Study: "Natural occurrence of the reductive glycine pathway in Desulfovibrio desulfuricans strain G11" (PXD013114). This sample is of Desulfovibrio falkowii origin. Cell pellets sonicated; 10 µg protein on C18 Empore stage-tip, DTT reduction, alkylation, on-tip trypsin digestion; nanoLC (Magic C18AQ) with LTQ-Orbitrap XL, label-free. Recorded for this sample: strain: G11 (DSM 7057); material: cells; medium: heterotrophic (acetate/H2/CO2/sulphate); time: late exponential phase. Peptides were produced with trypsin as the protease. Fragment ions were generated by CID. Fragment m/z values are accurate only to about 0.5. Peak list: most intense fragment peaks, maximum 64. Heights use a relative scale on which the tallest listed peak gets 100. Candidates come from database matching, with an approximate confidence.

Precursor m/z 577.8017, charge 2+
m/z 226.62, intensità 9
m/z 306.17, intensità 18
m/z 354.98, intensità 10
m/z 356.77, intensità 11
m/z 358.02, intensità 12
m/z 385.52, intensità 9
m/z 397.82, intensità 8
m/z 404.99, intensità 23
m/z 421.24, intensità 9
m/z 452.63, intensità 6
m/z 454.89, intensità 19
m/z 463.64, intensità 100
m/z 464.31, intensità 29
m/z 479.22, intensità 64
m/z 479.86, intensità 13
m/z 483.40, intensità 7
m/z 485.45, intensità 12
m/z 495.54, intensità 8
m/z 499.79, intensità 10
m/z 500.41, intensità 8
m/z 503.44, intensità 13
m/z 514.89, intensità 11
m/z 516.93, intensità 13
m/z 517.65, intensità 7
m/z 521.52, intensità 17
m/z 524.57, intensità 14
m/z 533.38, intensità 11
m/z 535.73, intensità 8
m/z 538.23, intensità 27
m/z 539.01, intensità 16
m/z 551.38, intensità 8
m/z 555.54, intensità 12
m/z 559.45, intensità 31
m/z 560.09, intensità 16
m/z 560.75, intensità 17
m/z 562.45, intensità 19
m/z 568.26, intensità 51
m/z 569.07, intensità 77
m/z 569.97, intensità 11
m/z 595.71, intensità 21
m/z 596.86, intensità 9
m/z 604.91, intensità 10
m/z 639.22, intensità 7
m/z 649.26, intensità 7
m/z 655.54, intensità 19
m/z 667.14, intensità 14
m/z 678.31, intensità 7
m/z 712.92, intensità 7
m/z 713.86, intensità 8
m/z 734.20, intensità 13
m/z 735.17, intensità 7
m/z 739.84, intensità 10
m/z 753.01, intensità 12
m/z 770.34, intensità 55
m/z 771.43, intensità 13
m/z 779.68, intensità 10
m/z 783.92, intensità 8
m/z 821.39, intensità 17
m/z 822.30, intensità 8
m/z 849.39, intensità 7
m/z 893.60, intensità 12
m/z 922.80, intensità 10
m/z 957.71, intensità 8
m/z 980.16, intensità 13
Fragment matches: y8^2 at 463.64; prec-18^2 at 569.07; y6 at 770.34; y3 at 404.99; y2 at 306.17; y6 M+1 at 771.43; b8 at 849.39
What it could be:
1. LDGVDHLVMR (99%)
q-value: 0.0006 | Observed mass: 1153.589 Da